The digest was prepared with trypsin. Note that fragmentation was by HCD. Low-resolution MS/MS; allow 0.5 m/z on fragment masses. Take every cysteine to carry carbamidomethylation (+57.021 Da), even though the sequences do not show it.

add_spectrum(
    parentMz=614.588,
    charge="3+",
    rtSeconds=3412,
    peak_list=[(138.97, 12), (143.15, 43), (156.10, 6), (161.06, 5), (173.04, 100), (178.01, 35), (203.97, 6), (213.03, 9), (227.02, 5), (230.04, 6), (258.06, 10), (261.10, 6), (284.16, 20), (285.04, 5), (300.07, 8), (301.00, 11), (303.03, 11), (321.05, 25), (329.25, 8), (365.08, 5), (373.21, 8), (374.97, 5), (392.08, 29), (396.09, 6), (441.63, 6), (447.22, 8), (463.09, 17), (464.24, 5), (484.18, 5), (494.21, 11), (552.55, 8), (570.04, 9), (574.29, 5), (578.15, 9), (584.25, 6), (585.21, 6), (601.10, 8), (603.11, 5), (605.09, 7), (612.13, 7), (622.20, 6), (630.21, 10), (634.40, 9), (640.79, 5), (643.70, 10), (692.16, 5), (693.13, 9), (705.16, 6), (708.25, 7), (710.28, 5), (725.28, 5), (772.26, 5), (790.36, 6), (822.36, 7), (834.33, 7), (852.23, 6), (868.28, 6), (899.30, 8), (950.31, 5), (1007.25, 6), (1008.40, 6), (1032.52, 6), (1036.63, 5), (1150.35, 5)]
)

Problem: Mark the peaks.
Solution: y2 +GP 173.04, b2 +CC 321.05, b3 +A 392.08, b4 +A 463.09, b5 +D 578.15, b6 +D 693.13, b8 +KE 950.31, b9 +G 1007.25, b10(2+) +C 584.25, y3-H2O 284.16, y3-NH3(2+) 143.15, b2-H2O 303.03, b10-NH3 1150.35, b4 13C 464.24

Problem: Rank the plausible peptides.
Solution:
1) CCAADDKEGCFLLEGP (0.99)

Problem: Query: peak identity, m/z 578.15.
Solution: m/z: 578.15 | Ion: b5 | Description: the first 5 residues (CCAAD), charge 1+